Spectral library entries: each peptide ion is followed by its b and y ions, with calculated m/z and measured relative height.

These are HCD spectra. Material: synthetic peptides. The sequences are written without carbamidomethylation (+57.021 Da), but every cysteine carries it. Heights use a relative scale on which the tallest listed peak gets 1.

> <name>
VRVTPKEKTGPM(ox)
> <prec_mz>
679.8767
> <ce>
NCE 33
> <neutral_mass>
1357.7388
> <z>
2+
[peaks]
263.106[1.000] [y2],320.127[0.690] [y3],938.578[0.680] [b8],597.354[0.490] [b11^2+],1096.647[0.420] [b10],1039.626[0.400] [b9],421.175[0.390] [y4],456.293[0.330] [b4],548.827[0.290] [b10^2+],810.483[0.280] [b7]
681.441[0.260] [b6],520.317[0.240] [b9^2+],903.460[0.200] [y8],469.793[0.190] [b8^2+],549.270[0.160] [y5],256.177[0.130] [b2],678.313[0.100] [y6],166.053[0.090] [y1],1103.577[0.080] [y10],630.342[0.070] [y11^2+]
1004.508[0.070] [y9],355.245[0.040] [b3],405.745[0.040] [b7^2+]

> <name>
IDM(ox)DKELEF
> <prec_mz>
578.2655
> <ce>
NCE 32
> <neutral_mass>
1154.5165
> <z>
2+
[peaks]
166.086[1.000] [y1],748.318[0.440] [b6],1042.440[0.250] [y8],861.402[0.210] [b7],229.118[0.180] [b2],990.445[0.180] [b8],927.413[0.160] [y7],780.377[0.100] [y6],491.181[0.080] [b4],665.350[0.070] [y5]
376.154[0.060] [b3],619.276[0.060] [b5],295.129[0.030] [y2],374.663[0.030] [b6^2+],431.205[0.020] [b7^2+],537.255[0.020] [y4],408.213[0.010] [y3],495.726[0.010] [b8^2+]

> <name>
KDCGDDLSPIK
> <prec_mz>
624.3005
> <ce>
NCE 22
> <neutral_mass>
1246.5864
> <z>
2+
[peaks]
1119.499[1.000] [y10],557.366[0.720] [y5],691.235[0.700] [b6],891.351[0.450] [b8],1101.488[0.440] [b10],357.250[0.410] [y3],1004.472[0.360] [y9],147.113[0.280] [y1],244.129[0.220] [b2],672.393[0.210] [y6]
576.208[0.190] [b5],444.282[0.150] [y4],804.319[0.110] [b7],844.441[0.100] [y8],494.706[0.090] [b9^2+],404.160[0.060] [b3],560.253[0.050] [y10^2+],787.420[0.040] [y7]

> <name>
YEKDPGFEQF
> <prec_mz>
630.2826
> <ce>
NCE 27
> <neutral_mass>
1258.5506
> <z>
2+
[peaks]
967.452[1.000] [y8],966.420[0.920] [b8],837.378[0.670] [b7],536.235[0.580] [b4],293.113[0.570] [b2],724.330[0.460] [y6],166.086[0.430] [y1],547.743[0.400] [b9^2+],483.714[0.370] [b8^2+],294.145[0.340] [y2]
1094.479[0.250] [b9],1096.495[0.180] [y9],690.309[0.150] [b6],839.357[0.100] [y7],419.193[0.090] [b7^2+],423.187[0.080] [y3],421.208[0.070] [b3],633.288[0.030] [b5],627.277[0.020] [y5]

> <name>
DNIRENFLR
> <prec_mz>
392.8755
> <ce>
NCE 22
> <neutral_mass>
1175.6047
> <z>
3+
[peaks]
474.275[1.000] [y7^2+],417.733[0.470] [y6^2+],288.203[0.330] [y2],230.077[0.220] [b2],435.271[0.190] [y3],531.296[0.180] [y8^2+],175.119[0.130] [y1],218.139[0.070] [y3^2+],549.314[0.050] [y4],678.357[0.050] [y5]
742.348[0.030] [b6],275.161[0.010] [y4^2+],628.305[0.010] [b5]

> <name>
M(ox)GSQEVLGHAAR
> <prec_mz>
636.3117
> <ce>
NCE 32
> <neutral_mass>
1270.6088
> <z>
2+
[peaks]
511.274[1.000] [y5],624.358[0.960] [y6],852.469[0.660] [y8],723.426[0.630] [y7],205.064[0.500] [b2],980.527[0.360] [y9],317.193[0.250] [y3],454.252[0.210] [y4],1067.559[0.200] [y10],175.119[0.190] [y1]
292.096[0.160] [b3],1124.581[0.160] [y11],246.156[0.150] [y2],549.197[0.130] [b5],534.283[0.110] [y10^2+],420.155[0.080] [b4],562.794[0.070] [y11^2+],490.767[0.050] [y9^2+],648.266[0.050] [b6],955.430[0.050] [b9]
761.350[0.040] [b7],312.682[0.030] [y6^2+],1026.467[0.030] [b10],1097.504[0.030] [b11],362.217[0.020] [y7^2+],426.738[0.020] [y8^2+],818.371[0.020] [b8]

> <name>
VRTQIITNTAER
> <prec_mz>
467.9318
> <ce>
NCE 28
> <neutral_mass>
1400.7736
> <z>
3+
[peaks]
598.367[1.000] [b5],691.337[0.920] [y6],485.283[0.520] [b4],590.289[0.380] [y5],711.451[0.230] [b6],476.246[0.190] [y4],375.199[0.150] [y3],406.753[0.130] [b7^2+],804.421[0.120] [y7],175.119[0.070] [y1]
299.687[0.070] [b5^2+],243.145[0.060] [b4^2+],304.162[0.050] [y2],812.499[0.050] [b7],346.172[0.040] [y6^2+],926.542[0.030] [b8],356.229[0.020] [b6^2+],514.298[0.020] [b9^2+],256.177[0.010] [b2]

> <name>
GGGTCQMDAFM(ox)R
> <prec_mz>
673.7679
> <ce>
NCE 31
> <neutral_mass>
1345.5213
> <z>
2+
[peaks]
786.327[1.000] [y6],655.287[0.780] [y5],914.386[0.690] [y7],540.260[0.490] [y4],1074.417[0.430] [y8],469.223[0.300] [y3],273.119[0.250] [b4],537.712[0.230] [y8^2+],175.119[0.210] [y1],322.154[0.200] [y2]
172.072[0.090] [b3],433.150[0.080] [b5],115.050[0.050] [b2],561.209[0.050] [b6],588.236[0.050] [y9^2+],692.249[0.040] [b7],807.276[0.030] [b8],1175.464[0.010] [y9]

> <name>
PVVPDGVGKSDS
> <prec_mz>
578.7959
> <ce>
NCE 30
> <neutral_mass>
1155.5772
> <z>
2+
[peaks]
197.128[1.000] [b2],861.395[0.490] [y9],296.197[0.420] [b3],431.201[0.130] [y9^2+],480.735[0.090] [y10^2+],960.463[0.090] [y10],493.225[0.080] [y5],649.315[0.070] [y7],764.342[0.030] [y8],436.204[0.020] [y4]
526.275[0.020] [b11^2+],1059.532[0.010] [y11]

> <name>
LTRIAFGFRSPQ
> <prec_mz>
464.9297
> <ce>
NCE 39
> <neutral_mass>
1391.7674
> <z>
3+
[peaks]
555.361[1.000] [b5],691.352[0.940] [y6],244.129[0.880] [y2],371.240[0.880] [b3],531.814[0.450] [b9^2+],484.324[0.380] [b4],640.349[0.380] [y11^2+],487.262[0.320] [y4],147.076[0.310] [y1],634.331[0.300] [y5]
838.421[0.200] [y7],331.161[0.170] [y3],759.451[0.130] [b7],575.330[0.120] [b10^2+],589.825[0.090] [y10^2+],215.139[0.080] [b2],702.430[0.080] [b6],909.458[0.080] [y8],1022.542[0.060] [y9],186.124[0.040] [b3^2+]
906.520[0.040] [b8],242.666[0.020] [b4^2+],380.229[0.020] [b7^2+],453.763[0.020] [b8^2+],623.856[0.020] [b11^2+],278.184[0.010] [b5^2+]

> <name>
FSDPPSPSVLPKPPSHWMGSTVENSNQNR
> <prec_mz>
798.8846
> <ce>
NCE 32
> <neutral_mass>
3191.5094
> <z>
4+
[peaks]
948.468[1.000] [y26^3+],970.937[0.428] [y17^2+],1083.511[0.310] [y19^2+],861.381[0.274] [y7],732.338[0.202] [y6],1205.551[0.179] [y11],235.108[0.155] [b2],350.135[0.155] [b3],916.117[0.155] [y25^3+],854.755[0.143] [y23^3+]
175.119[0.131] [y1],1281.630[0.131] [y23^2+],618.295[0.119] [y5],793.394[0.119] [y21^3+],1336.591[0.119] [y12],960.449[0.107] [y8],1373.672[0.095] [y25^2+],1061.497[0.083] [y9],1140.053[0.083] [y20^2+],767.401[0.071] [b15^2+]
531.263[0.060] [y4],289.162[0.048] [y2],417.220[0.048] [y3],1027.510[0.048] [b10],1124.562[0.048] [b11],1325.146[0.048] [y24^2+],1522.670[0.048] [y13],883.766[0.036] [y24^3+],1189.587[0.036] [y21^2+],447.187[0.024] [b4]
682.336[0.024] [b19^3+],1233.103[0.024] [y22^2+]

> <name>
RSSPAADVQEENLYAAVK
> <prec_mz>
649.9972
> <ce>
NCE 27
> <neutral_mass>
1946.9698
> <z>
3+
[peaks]
685.326[1.000] [b7],1036.531[0.360] [y9],784.395[0.340] [b8],907.488[0.220] [y8],551.319[0.180] [y5],570.299[0.180] [b6],778.446[0.180] [y7],1164.589[0.170] [y10],912.453[0.160] [b9],392.701[0.150] [b8^2+]
499.262[0.140] [b5],388.255[0.130] [y4],699.336[0.130] [b13^2+],343.167[0.110] [b7^2+],521.252[0.090] [b10^2+],147.113[0.080] [y1],317.218[0.070] [y3],246.181[0.060] [y2],642.794[0.060] [b12^2+],664.403[0.060] [y6]
285.653[0.050] [b6^2+],1041.496[0.050] [b10],582.798[0.040] [y10^2+],331.172[0.020] [b3],585.773[0.020] [b11^2+],632.333[0.020] [y11^2+],816.387[0.020] [b15^2+],214.616[0.010] [b4^2+],456.730[0.010] [b9^2+],1284.582[0.010] [b12]

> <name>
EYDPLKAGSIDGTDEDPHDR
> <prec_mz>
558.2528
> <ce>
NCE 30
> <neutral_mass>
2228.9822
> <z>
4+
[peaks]
524.258[1.000] [y4],262.632[0.700] [y4^2+],578.729[0.570] [y10^2+],521.215[0.360] [y9^2+],608.290[0.350] [y17^3+],883.354[0.250] [y7],492.704[0.230] [y8^2+],639.284[0.230] [y5],442.181[0.190] [y7^2+],175.119[0.150] [y1]
768.327[0.150] [y6],290.146[0.130] [y2],427.205[0.120] [y3],646.633[0.100] [y18^3+],742.816[0.100] [y14^2+],806.864[0.100] [y15^2+],384.667[0.080] [y6^2+],538.245[0.080] [y15^3+],1156.450[0.080] [y10],1041.423[0.070] [y9]
674.325[0.040] [b13^2+],320.146[0.030] [y5^2+],423.850[0.030] [y11^3+],575.939[0.030] [y16^3+],707.297[0.030] [y13^2+],984.402[0.030] [y8],214.106[0.020] [y3^2+],293.113[0.020] [b2]